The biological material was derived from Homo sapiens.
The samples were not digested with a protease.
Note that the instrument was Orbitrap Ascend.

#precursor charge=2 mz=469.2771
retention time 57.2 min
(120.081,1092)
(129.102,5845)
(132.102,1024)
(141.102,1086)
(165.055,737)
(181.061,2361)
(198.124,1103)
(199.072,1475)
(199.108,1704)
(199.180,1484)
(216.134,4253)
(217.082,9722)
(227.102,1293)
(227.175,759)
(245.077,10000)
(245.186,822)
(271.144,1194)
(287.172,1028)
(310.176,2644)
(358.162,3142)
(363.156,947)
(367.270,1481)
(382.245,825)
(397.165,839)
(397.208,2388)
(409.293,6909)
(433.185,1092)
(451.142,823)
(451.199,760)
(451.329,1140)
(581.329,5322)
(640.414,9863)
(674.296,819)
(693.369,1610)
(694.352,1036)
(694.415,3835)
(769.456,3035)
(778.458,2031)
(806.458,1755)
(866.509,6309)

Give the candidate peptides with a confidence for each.
APEPRAALL
Confidence: confident, 99%
Other candidates: n/a

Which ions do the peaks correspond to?
132.102 is y1 | 141.102 is a2 | 227.175 is y2-H2O | 245.186 is y2 | 640.414 is y6 | 693.369 is b7 | 769.456 is y7 | 778.458 is a8 | 806.458 is b8 | 866.509 is y8